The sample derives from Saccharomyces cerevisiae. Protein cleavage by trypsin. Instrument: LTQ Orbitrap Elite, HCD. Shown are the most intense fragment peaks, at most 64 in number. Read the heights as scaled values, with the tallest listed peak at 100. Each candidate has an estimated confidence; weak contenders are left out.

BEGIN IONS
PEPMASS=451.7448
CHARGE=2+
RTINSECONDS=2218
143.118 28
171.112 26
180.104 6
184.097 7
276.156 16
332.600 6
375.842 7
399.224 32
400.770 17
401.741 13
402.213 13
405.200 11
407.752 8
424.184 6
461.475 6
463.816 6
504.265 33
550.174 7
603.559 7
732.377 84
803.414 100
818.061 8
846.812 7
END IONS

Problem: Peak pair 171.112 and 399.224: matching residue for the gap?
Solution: The spacing comes out at 228.112. That corresponds to lysine (K) with succinylation, residue mass 228.111.

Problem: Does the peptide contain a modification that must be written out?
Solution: Yes, it is modified: succinylation on K3.

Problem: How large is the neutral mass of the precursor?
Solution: 901.475 Da; that is (m/z − 1.00728) times 2.

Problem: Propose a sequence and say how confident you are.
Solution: VAK(+100.02)VEEK 0.90

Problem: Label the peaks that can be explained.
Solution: y6+ (803.414), y5+ (732.377), y4+ (504.265), b3+ (399.224), a2+ (143.118), b2+ (171.112), y2+ (276.156), y6++ (402.213), y3+ (405.200)

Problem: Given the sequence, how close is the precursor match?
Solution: m/z (calc) = 451.7451; error = -0.7 ppm.

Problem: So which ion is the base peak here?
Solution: The annotation at m/z 803.414 is y6+, which stands for the last 6 residues (AKVEEK), charge 1+.

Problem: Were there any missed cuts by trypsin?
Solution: No missed sites.

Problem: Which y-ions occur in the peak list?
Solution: y2, y3, y4, y5 and y6.